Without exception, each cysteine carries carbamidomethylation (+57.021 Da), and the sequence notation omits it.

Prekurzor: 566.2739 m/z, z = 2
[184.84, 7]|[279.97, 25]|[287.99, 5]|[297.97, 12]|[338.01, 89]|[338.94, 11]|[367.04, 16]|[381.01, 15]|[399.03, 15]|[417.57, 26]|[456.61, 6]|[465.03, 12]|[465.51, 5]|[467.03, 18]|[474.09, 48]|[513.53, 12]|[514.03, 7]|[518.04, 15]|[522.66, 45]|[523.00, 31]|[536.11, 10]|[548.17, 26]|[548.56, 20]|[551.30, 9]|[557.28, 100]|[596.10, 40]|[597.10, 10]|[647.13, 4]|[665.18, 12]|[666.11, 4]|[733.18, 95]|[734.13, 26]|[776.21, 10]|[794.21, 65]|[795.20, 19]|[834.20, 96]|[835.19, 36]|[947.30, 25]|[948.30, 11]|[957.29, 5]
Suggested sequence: SPLTHEEYR
Estimated confidence: firm
Alternatives: none
Monoisotopic mass: 1130.5356 Da
Bonds covered: 8 of 8
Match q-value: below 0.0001
Precursor neutral mass: 1130.533 Da
Annotated peaks:
ion	m/z
y2 +YR	338.01
y3 +E	467.03
y4 +E	596.10
y5 +H	733.18
y5++	367.04
y6 +T	834.20
y6++	417.57
y7 +L	947.30
y7++	474.09
y8++ +P	522.66
b2 +SP	184.84
b3 +L	297.97
b4 +T	399.03
b5 +H	536.11
b6 +E	665.18
b7 +E	794.21
b8 +Y	957.29
y7-H2O++	465.03
b3-H2O	279.97
b4-H2O	381.01
b5-H2O	518.04
b6-H2O	647.13
b7-H2O	776.21
parent-H2O++	557.28
y4 isotope	597.10
b6 isotope	666.11
y5 isotope	734.13
b7 isotope	795.20
y6 isotope	835.19
y7 isotope	948.30

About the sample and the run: The analysed material came from Rhizobium cf. leguminosarum. The study examines how Rhizobium leguminosarum metabolises sulfoquinovose by comparing whole-cell proteomes of cultures grown with and without sulfoquinovose. Five biological replicates per growth condition were analysed by label-free quantification. Proteins were digested with trypsin. Spectra were acquired by CID fragmentation; the instrument was LTQ Orbitrap Elite. Fragment masses are of low resolution, good to about 0.5 m/z.